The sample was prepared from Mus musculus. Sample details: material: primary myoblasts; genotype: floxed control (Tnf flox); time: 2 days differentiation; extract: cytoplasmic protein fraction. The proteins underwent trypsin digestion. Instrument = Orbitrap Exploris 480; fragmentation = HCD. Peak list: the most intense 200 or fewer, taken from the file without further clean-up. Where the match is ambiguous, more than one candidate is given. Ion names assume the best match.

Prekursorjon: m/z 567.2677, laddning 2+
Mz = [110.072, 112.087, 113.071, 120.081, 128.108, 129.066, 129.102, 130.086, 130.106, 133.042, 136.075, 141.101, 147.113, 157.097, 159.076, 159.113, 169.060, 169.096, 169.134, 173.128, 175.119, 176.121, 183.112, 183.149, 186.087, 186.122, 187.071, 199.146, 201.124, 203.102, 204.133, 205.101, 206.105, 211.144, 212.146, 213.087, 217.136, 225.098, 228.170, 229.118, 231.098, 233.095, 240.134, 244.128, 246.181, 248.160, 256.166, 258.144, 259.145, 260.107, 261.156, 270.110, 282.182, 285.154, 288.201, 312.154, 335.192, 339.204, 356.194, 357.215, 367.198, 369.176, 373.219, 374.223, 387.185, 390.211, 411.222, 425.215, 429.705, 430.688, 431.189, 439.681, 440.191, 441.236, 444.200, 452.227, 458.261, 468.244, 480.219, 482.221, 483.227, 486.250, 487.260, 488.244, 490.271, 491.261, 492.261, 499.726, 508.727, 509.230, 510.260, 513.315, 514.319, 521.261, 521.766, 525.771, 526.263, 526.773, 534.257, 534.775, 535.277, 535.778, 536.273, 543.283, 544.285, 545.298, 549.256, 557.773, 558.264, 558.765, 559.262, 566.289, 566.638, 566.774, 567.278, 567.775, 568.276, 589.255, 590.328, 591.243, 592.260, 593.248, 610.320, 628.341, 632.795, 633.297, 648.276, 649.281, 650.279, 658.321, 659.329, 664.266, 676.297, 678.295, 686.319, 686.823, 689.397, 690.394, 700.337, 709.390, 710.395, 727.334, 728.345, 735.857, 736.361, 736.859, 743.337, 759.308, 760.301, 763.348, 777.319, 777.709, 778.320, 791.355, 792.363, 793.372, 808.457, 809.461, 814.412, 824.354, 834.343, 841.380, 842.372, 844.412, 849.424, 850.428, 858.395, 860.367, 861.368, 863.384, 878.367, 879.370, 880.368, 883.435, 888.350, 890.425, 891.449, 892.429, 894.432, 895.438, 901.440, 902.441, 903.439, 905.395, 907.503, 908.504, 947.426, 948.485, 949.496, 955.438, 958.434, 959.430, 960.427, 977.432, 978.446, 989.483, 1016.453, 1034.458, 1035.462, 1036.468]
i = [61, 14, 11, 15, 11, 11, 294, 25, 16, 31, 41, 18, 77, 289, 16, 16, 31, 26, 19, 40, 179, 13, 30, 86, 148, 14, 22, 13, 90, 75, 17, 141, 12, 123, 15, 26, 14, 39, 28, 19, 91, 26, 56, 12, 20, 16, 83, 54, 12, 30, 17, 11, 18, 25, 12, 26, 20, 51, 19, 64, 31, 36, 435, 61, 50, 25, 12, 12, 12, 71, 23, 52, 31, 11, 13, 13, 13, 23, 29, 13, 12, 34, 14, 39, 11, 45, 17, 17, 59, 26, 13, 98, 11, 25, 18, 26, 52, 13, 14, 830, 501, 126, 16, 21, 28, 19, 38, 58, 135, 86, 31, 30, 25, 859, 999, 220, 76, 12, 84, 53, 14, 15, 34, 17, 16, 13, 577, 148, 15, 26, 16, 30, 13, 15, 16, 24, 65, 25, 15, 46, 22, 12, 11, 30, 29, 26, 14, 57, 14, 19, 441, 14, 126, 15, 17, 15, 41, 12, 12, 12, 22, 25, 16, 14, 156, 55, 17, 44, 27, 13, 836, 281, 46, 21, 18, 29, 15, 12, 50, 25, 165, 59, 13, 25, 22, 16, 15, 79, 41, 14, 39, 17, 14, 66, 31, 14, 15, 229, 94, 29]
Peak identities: [(175.119, "y1"), (373.219, "y3"), (488.244, "y4"), (648.276, "y6"), (777.319, "y7"), (878.367, "y8"), (439.681, "y8²⁺"), (977.432, "y9"), (1034.458, "y10"), (157.097, "b2"), (256.166, "b3"), (357.215, "b4"), (486.250, "b5"), (543.283, "b6"), (356.194, "y3-NH3"), (759.308, "y7-H2O"), (760.301, "y7-NH3"), (480.219, "y9-H2O²⁺"), (1016.453, "y10-H2O"), (508.727, "y10-H2O²⁺"), (339.204, "b4-H2O"), (468.244, "b5-H2O"), (129.102, "a2"), (228.170, "a3"), (458.261, "a5"), (558.264, "p-H2O²⁺"), (159.076, "int(EG-CO)"), (169.060, "int(EG-H2O)"), (173.128, "int(VT-CO)"), (183.112, "int(VT-H2O)"), (187.071, "int(EG)"), (201.124, "int(VT)"), (203.102, "int(TE-CO)"), (213.087, "int(DP)"), (231.098, "int(TE)"), (240.134, "int(GVT-H2O)"), (258.144, "int(GVT)"), (387.185, "int(GVTE)"), (112.087, "imm(R-NH3)"), (130.106, "a2 isotope"), (176.121, "y1 isotope"), (259.145, "int(GVT) isotope"), (374.223, "y3 isotope"), (509.230, "y10-H2O²⁺ isotope"), (558.765, "p-H2O²⁺ isotope"), (559.262, "p-H2O²⁺ 2nd isotope"), (649.281, "y6 isotope"), (650.279, "y6 2nd isotope"), (778.320, "y7 isotope"), (879.370, "y8 isotope"), (880.368, "y8 2nd isotope"), (1035.462, "y10 isotope"), (1036.468, "y10 2nd isotope")]
Ranked matches: {"VGVTEGCDPTR": 0.99}
Modifications: none; Calculated monoisotopic mass: 1132.5183 Da; Precursor error: +2.3 ppm; Matched intensity: 42%; Bond coverage: 9 of 10; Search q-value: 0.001; Protein's organism: Mus musculus; Measured neutral mass: 1132.521 Da; Stretches of unproven order: P9-T10